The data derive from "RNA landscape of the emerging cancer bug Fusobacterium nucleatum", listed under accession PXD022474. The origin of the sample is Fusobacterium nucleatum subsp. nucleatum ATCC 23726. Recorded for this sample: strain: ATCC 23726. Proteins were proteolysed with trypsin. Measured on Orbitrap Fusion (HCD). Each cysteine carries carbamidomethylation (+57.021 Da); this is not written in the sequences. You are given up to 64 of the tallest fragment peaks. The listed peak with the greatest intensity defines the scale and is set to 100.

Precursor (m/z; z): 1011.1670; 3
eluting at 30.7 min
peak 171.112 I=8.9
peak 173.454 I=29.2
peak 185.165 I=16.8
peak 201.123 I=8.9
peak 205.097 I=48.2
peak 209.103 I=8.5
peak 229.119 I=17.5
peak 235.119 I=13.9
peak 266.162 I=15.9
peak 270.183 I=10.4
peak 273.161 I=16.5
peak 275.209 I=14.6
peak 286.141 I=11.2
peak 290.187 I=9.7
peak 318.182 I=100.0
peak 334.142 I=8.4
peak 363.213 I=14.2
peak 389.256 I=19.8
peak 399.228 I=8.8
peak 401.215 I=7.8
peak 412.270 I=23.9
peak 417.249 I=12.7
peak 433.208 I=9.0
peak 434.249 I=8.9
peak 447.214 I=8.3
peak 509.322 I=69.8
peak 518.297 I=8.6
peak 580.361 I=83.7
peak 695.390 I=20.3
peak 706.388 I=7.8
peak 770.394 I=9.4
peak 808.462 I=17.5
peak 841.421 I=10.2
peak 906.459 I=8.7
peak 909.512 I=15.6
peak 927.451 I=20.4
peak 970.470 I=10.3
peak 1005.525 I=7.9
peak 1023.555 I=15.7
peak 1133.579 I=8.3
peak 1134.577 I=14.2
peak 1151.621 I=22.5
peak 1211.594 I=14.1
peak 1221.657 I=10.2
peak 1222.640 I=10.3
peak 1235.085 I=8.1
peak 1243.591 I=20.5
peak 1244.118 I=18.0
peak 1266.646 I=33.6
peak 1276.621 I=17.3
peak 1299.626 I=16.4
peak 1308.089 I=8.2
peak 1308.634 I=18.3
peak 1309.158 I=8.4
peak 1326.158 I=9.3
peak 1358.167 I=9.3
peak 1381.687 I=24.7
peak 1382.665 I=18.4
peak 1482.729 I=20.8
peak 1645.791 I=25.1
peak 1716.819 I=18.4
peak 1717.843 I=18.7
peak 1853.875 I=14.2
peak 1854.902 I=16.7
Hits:
- FGIVEGLM[Oxidation]TTIHAYTN[Deamidated]DQNTLDAPHKK - 98%
Mods: oxidation on M8 and deamidation on N16
Precursor mass error: +1.1 ppm
Matched intensity: 70%
Cleavages seen: 19 of 26
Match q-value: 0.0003
Taxon: Fusobacterium nucleatum
What each peak is:
peak 171.112 I=8.9 int. GI
peak 173.454 I=29.2 ?
peak 185.165 I=16.8 ?
peak 201.123 I=8.9 int. VE-CO
peak 205.097 I=48.2 b2
peak 209.103 I=8.5 int. HA
peak 229.119 I=17.5 int. VE
peak 235.119 I=13.9 int. PH
peak 266.162 I=15.9 int. HK
peak 270.183 I=10.4 int. GIV
peak 273.161 I=16.5 ?
peak 275.209 I=14.6 y2
peak 286.141 I=11.2 int. VEG
peak 290.187 I=9.7 a3
peak 318.182 I=100.0 b3
peak 334.142 I=8.4 ?
peak 363.213 I=14.2 int. PHK
peak 389.256 I=19.8 a4
peak 399.228 I=8.8 int. GIVE
peak 401.215 I=7.8 ?
peak 412.270 I=23.9 y3
peak 417.249 I=12.7 b4
peak 433.208 I=9.0 ?
peak 434.249 I=8.9 int. APHK
peak 447.214 I=8.3 ?
peak 509.322 I=69.8 y4
peak 518.297 I=8.6 ?
peak 580.361 I=83.7 y5
peak 695.390 I=20.3 y6
peak 706.388 I=7.8 ?
peak 770.394 I=9.4 ?
peak 808.462 I=17.5 y7
peak 841.421 I=10.2 ?
peak 906.459 I=8.7 ?
peak 909.512 I=15.6 y8
peak 927.451 I=20.4 y16++
peak 970.470 I=10.3 ?
peak 1005.525 I=7.9 ?
peak 1023.555 I=15.7 y9
peak 1133.579 I=8.3 ?
peak 1134.577 I=14.2 y10-NH3
peak 1151.621 I=22.5 y10
peak 1211.594 I=14.1 ?
peak 1221.657 I=10.2 ?
peak 1222.640 I=10.3 ?
peak 1235.085 I=8.1 y22-NH3++
peak 1243.591 I=20.5 y22++
peak 1244.118 I=18.0 ?
peak 1266.646 I=33.6 y11
peak 1276.621 I=17.3 ?
peak 1299.626 I=16.4 y23-NH3++
peak 1308.089 I=8.2 ?
peak 1308.634 I=18.3 ?
peak 1309.158 I=8.4 ?
peak 1326.158 I=9.3 ?
peak 1358.167 I=9.3 ?
peak 1381.687 I=24.7 y12
peak 1382.665 I=18.4 ?
peak 1482.729 I=20.8 y13
peak 1645.791 I=25.1 y14
peak 1716.819 I=18.4 y15
peak 1717.843 I=18.7 ?
peak 1853.875 I=14.2 y16
peak 1854.902 I=16.7 ?